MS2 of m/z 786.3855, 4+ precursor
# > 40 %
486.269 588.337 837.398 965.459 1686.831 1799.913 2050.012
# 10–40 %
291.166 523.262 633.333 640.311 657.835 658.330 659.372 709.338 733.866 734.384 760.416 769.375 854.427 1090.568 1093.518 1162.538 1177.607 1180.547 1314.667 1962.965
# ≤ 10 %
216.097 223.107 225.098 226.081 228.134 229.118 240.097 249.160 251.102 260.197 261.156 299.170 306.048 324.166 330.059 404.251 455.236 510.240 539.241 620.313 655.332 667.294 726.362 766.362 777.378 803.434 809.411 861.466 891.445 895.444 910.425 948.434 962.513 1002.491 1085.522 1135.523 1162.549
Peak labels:
int. QS 216.097
int. SY-CO 223.107
int. SH 225.098
int. LD 229.118
int. SY 251.102
y3 291.166
b3 299.170
int. VSH 324.166
y4 404.251
b5 523.262
y6 588.337
y14++ 657.835
y7 659.372
b6 709.338
y16-NH3++ 734.384
y8 760.416
y23+++ 769.375
b7 837.398
y9 861.466
y19-H2O++ 891.445
b8-NH3 948.434
y10 962.513
b8 965.459
y12 1090.568
b9 1093.518
b10-H2O 1162.538
y13 1177.607
b10 1180.547
y14 1314.667
y18 1686.831
y19 1799.913
y20 1962.965
y21 2050.012
First choice: [Carbamidomethyl]-AAVSHWQQQSYLDSGIHSGATTTAPSLSGK
Chance of being right: 65%
Runners-up: other (prob. 35%)
Neutral mass: 3141.513 Da

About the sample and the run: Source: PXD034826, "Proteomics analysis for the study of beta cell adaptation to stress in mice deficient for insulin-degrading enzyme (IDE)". The analysed material came from Mus musculus. Conditions of this sample: strain: NOD; material: pancreatic islets. The digest was prepared with trypsin. Note that the instrument was timsTOF. Note that fragments of known charge are reported as if singly charged.